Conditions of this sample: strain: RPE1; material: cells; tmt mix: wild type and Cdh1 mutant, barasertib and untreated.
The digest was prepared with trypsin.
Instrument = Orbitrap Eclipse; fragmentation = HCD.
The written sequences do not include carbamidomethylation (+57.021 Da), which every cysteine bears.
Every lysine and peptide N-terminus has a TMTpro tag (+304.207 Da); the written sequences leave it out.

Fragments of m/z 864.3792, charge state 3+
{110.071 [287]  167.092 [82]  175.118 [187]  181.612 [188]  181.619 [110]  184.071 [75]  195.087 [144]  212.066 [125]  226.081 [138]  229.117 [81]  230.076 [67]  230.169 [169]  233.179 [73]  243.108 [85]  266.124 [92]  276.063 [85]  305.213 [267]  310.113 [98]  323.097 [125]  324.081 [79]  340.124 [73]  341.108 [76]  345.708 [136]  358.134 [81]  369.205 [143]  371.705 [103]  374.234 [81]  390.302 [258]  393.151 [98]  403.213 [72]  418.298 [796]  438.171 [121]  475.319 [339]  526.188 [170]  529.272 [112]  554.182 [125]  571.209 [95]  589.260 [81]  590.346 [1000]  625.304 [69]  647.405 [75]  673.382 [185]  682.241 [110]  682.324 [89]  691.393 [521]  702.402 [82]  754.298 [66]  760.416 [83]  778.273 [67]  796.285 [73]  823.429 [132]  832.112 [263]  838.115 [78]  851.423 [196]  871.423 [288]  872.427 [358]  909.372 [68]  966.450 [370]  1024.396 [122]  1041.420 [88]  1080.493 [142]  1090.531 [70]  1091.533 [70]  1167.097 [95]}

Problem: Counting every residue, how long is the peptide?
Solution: Number of residues: 20.

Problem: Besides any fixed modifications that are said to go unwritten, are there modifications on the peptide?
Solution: None to report.

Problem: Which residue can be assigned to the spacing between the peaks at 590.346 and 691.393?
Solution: For a gap of 101.047, the match is threonine (T), with residue mass 101.048.

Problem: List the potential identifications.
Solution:
#1 IGDTCDNNQDIDEDGHQNNL: near certain, 99%

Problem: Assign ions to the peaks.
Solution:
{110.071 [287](immonium H)  167.092 [82](internal GH-CO)  175.118 [187](?)  181.612 [188](?)  181.619 [110](?)  184.071 [75](?)  195.087 [144](internal GH)  212.066 [125](?)  226.081 [138](?)  229.117 [81](y2-NH3)  230.076 [67](internal DN)  230.169 [169](?)  233.179 [73](?)  243.108 [85](internal NQ)  266.124 [92](internal HQ)  276.063 [85](internal CD)  305.213 [267](intact tag)  310.113 [98](internal DGH)  323.097 [125](?)  324.081 [79](?)  340.124 [73](?)  341.108 [76](?)  345.708 [136](?)  358.134 [81](internal NQD)  369.205 [143](?)  371.705 [103](?)  374.234 [81](?)  390.302 [258](a1)  393.151 [98](?)  403.213 [72](?)  418.298 [796](b1)  438.171 [121](internal DGHQ)  475.319 [339](b2)  526.188 [170](?)  529.272 [112](?)  554.182 [125](?)  571.209 [95](?)  589.260 [81](?)  590.346 [1000](b3)  625.304 [69](y5)  647.405 [75](?)  673.382 [185](b4-H2O)  682.241 [110](?)  682.324 [89](y6)  691.393 [521](b4)  702.402 [82](?)  754.298 [66](?)  760.416 [83](?)  778.273 [67](?)  796.285 [73](?)  823.429 [132](a5)  832.112 [263](?)  838.115 [78](?)  851.423 [196](b5)  871.423 [288](?)  872.427 [358](?)  909.372 [68](y8-NH3)  966.450 [370](b6)  1024.396 [122](y9-NH3)  1041.420 [88](y9)  1080.493 [142](b7)  1090.531 [70](?)  1091.533 [70](?)  1167.097 [95](?)}